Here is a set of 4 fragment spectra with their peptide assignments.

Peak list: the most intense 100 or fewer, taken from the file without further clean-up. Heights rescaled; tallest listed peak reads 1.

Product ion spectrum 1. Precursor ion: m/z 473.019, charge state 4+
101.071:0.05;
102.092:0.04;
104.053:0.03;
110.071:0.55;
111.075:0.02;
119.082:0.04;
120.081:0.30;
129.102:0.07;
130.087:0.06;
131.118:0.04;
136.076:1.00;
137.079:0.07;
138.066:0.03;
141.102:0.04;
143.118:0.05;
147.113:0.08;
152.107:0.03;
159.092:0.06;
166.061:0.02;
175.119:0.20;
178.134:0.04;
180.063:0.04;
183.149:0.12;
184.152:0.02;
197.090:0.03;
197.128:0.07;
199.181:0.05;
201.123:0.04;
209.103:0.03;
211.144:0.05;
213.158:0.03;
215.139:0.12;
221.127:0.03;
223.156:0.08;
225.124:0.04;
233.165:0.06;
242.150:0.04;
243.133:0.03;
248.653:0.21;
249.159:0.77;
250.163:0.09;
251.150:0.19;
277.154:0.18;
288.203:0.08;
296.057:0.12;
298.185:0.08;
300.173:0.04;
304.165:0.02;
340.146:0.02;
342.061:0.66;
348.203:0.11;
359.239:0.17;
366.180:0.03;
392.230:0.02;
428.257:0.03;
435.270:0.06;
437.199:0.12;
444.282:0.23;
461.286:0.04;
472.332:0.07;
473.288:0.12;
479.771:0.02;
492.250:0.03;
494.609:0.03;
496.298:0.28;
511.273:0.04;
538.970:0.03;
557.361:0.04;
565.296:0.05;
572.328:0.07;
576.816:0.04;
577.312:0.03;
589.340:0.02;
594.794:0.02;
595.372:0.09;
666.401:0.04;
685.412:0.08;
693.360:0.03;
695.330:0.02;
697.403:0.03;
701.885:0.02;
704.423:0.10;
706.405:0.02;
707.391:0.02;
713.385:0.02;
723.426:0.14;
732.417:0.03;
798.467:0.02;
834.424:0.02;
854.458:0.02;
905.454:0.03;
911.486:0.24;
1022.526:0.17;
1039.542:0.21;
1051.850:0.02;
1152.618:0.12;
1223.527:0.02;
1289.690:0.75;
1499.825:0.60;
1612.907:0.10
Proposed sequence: IYLPLHLQGMGAVHAIR [0.99]
Molecular formula: C87H141N25O20S | Bond coverage: 15 of 16
Interpreted peaks: 101.071 -> imm. Q, 104.053 -> imm. M, 110.071 -> imm. H, 111.075 -> imm. H isotope, 136.076 -> imm. Y, 137.079 -> imm. Y isotope, 175.119 -> y1, 183.149 -> int(LP-CO), 184.152 -> int(LP-CO) isotope, 209.103 -> int(HA), 211.144 -> int(LP), 223.156 -> int(LH-CO), 242.150 -> int(LQ), 248.653 -> y4++, 249.159 -> a2, 250.163 -> a2 isotope, 251.150 -> int(LH), 277.154 -> b2, 288.203 -> y2, 298.185 -> y5++, 348.203 -> int(PLH), 359.239 -> y3, 461.286 -> int(LPLH), 496.298 -> y4, 576.816 -> y11++, 595.372 -> y5, 666.401 -> y6, 701.885 -> y13++, 706.405 -> y7-NH3, 723.426 -> y7, 854.458 -> y8, 911.486 -> y9, 1022.526 -> y10-NH3, 1039.542 -> y10, 1152.618 -> y11, 1289.690 -> y12, 1499.825 -> y14, 1612.907 -> y15

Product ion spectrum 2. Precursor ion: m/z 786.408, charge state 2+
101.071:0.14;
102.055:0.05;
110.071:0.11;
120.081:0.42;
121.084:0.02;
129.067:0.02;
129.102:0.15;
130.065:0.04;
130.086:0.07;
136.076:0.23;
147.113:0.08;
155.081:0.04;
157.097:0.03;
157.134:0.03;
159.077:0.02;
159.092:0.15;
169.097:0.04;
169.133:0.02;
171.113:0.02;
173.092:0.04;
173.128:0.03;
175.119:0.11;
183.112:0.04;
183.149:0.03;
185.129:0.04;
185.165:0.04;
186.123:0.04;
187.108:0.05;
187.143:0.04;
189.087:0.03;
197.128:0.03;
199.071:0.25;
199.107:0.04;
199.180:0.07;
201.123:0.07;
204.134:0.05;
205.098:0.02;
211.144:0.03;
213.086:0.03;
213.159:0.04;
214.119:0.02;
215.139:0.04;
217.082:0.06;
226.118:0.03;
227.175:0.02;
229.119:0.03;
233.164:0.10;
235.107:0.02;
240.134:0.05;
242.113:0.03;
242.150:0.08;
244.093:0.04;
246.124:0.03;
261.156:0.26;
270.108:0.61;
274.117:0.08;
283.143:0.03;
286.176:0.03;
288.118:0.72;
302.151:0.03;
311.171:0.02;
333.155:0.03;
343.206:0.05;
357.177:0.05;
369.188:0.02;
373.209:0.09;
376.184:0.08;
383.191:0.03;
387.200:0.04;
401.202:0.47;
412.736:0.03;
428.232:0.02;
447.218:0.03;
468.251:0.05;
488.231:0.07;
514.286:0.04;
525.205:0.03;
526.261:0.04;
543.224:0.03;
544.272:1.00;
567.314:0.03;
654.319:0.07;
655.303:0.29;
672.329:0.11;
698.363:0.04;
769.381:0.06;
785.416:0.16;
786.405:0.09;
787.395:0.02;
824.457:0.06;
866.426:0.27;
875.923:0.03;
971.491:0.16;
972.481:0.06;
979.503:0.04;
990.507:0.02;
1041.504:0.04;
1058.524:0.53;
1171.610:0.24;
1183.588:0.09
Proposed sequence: FLQGFLPSDVSSFK [0.90]
Molecular formula: C75H110N16O21 | Bond coverage: 8 of 13
Interpreted peaks: 101.071 -> imm. Q, 120.081 -> imm. F, 121.084 -> imm. F isotope, 129.102 -> y1-H2O, 130.086 -> y1-NH3, 147.113 -> y1, 233.164 -> a2, 261.156 -> b2, 376.184 -> y7-H2O++, 428.232 -> b4-H2O, 468.251 -> y4, 567.314 -> y5, 769.381 -> y7, 786.405 -> p++, 866.426 -> y8, 979.503 -> y9, 1183.588 -> y11
Probable co-eluting peptide: DTALISWLQPADGGK/2 at m/z 786.41, with 204.134 -> y2, 217.082 -> b2, 288.118 -> b3, 401.202 -> b4, 447.218 -> y5, 514.286 -> b5, 544.272 -> y6, 672.329 -> y7, 785.416 -> y8, 787.395 -> b7, 971.491 -> y9, 1058.524 -> y10, 1171.610 -> y11

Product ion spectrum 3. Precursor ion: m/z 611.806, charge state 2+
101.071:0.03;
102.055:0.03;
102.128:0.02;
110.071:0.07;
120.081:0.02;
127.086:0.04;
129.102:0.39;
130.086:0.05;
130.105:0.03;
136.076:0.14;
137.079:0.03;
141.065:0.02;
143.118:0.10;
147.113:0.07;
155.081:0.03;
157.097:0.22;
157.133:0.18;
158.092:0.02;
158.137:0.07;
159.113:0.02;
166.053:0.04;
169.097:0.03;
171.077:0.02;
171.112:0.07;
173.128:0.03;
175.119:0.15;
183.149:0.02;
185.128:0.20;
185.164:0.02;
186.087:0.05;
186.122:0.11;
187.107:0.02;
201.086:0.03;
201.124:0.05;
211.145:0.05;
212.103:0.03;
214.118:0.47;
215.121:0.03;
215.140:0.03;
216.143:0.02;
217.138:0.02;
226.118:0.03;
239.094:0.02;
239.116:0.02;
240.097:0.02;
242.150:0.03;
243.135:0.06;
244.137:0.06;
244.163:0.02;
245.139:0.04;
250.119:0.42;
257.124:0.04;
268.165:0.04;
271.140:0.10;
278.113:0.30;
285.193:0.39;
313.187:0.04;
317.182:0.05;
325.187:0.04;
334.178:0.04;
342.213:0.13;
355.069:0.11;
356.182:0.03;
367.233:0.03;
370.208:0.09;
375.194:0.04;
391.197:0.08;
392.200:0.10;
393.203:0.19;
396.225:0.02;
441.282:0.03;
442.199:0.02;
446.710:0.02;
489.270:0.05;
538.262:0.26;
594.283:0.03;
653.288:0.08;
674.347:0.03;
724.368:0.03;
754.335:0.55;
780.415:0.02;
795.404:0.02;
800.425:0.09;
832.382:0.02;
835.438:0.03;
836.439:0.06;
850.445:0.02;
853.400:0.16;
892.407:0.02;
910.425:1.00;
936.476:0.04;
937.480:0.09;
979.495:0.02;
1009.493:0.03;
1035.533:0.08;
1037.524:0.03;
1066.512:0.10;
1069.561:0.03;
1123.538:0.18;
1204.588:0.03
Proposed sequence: VGGVGVTDYAER [0.99]
Molecular formula: C52H83N15O19 | Bond coverage: 10 of 11
Interpreted peaks: 102.055 -> imm. E, 129.102 -> a2, 130.105 -> a2 isotope, 136.076 -> imm. Y, 137.079 -> imm. Y isotope, 157.097 -> b2, 158.092 -> y1-NH3, 173.128 -> int(VT-CO), 175.119 -> y1, 186.122 -> a3, 201.086 -> int(AE), 201.124 -> int(VT), 214.118 -> b3, 215.121 -> b3 isotope, 271.140 -> int(GGVG), 285.193 -> a4, 313.187 -> b4, 342.213 -> a5, 370.208 -> b5, 375.194 -> y3, 446.710 -> y8-H2O++, 538.262 -> y4, 653.288 -> y5, 754.335 -> y6, 853.400 -> y7, 892.407 -> y8-H2O, 910.425 -> y8, 1009.493 -> y9, 1066.512 -> y10, 1123.538 -> y11

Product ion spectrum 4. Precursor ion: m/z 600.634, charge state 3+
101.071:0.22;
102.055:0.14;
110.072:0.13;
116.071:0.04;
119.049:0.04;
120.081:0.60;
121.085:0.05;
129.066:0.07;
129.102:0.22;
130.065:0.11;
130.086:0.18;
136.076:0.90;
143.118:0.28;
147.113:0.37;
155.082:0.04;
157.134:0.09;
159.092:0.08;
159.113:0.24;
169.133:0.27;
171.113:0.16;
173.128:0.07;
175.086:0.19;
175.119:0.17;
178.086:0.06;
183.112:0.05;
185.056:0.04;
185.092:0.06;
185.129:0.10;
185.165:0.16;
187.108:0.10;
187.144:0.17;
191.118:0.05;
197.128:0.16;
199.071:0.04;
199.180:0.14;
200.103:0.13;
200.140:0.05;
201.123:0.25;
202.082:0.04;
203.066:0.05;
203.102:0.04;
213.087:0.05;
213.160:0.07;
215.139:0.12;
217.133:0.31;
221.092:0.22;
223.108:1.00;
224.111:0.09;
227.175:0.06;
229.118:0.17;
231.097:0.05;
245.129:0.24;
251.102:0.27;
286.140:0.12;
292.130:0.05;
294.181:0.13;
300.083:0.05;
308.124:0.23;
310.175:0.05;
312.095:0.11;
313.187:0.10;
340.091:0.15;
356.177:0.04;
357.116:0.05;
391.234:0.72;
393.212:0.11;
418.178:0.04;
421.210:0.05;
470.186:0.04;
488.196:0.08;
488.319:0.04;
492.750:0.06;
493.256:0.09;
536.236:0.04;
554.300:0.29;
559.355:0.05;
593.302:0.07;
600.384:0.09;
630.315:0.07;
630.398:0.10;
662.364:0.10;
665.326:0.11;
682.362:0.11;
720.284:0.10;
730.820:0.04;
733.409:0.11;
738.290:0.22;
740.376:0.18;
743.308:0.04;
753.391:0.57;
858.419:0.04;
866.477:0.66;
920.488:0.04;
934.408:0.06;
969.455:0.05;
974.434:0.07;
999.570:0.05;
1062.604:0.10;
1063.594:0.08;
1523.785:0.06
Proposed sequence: SYGIDSDPVLAQYPFK [0.99]
Molecular formula: C84H122N18O26 | Bond coverage: 12 of 15
Interpreted peaks: 101.071 -> imm. Q, 120.081 -> imm. F, 121.085 -> imm. F isotope, 129.102 -> y1-H2O, 130.086 -> y1-NH3, 136.076 -> imm. Y, 143.118 -> int(GI-CO), 147.113 -> y1, 157.134 -> int(LA-CO), 169.133 -> int(PV-CO), 171.113 -> int(GI), 185.056 -> int(DS-H2O), 185.092 -> int(DP-CO), 185.129 -> int(LA), 185.165 -> int(VL-CO), 197.128 -> int(PV), 200.103 -> int(AQ), 201.123 -> int(ID-CO), 203.066 -> int(DS), 213.087 -> int(DP), 213.160 -> int(VL), 217.133 -> int(PF-CO), 221.092 -> int(YG), 223.108 -> a2, 224.111 -> a2 isotope, 229.118 -> int(ID), 245.129 -> int(PF), 251.102 -> b2, 286.140 -> int(GID), 292.130 -> int(QY), 294.181 -> y2, 308.124 -> b3, 313.187 -> int(LAQ), 391.234 -> y3, 393.212 -> a4, 421.210 -> b4, 536.236 -> b5, 554.300 -> y4, 665.326 -> y5-NH3, 682.362 -> y5, 720.284 -> b7-H2O, 738.290 -> b7, 753.391 -> y6, 866.477 -> y7, 934.408 -> b9, 1062.604 -> y9

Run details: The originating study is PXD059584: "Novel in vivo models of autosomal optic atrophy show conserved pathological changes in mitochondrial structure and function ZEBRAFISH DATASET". organism=Danio rerio. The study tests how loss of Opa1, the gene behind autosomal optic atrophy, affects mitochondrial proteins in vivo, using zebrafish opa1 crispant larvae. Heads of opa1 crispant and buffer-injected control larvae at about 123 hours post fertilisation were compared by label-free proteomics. enzyme=trypsin. Tandem mass spectra were obtained on Q Exactive. The software merged each recognised isotope cluster into one peak at charge 1.